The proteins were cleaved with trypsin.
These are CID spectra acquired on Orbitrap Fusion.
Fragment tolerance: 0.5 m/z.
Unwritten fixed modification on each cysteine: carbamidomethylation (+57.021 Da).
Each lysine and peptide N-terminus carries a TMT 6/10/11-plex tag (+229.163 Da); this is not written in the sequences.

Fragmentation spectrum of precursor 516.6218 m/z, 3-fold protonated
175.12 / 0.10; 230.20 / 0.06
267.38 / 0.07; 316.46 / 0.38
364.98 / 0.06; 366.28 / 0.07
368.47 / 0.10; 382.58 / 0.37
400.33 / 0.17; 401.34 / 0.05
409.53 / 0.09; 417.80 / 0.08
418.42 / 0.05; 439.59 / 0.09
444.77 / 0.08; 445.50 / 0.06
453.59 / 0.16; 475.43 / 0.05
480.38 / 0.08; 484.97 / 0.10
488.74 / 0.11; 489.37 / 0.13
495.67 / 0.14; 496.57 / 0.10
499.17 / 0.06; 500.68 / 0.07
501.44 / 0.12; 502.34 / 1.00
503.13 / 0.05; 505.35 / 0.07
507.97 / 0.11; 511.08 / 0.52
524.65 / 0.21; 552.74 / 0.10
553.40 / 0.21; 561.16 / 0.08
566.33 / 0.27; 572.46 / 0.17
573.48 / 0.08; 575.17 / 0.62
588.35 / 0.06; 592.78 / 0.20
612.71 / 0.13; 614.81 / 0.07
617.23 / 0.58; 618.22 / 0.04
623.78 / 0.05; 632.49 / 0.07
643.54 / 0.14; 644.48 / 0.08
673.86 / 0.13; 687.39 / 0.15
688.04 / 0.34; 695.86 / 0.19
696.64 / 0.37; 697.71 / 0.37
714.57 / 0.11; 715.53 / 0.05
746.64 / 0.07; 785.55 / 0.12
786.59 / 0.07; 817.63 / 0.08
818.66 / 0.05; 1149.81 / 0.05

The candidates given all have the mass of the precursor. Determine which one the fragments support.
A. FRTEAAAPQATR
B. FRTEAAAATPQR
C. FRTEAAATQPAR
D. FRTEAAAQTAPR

Answer: B

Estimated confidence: confident
Fragment ions:
- 175.12: y1
- 267.38: b2^2
- 382.58: b4^2
- 400.33: y3
- 401.34: y3 isotope
- 417.80: b5^2
- 453.59: b6^2
- 488.74: b7^2
- 501.44: y4
- 511.08: prec-H2O^3
- 524.65: b8^2
- 572.46: y5
- 573.48: y5 isotope
- 575.17: b9^2
- 643.54: y6
- 644.48: y6 isotope
- 687.39: b11^2
- 714.57: y7
- 715.53: y7 isotope
- 785.55: y8
- 786.59: y8 isotope
- 817.63: b5-NH3
- 818.66: b5-NH3 isotope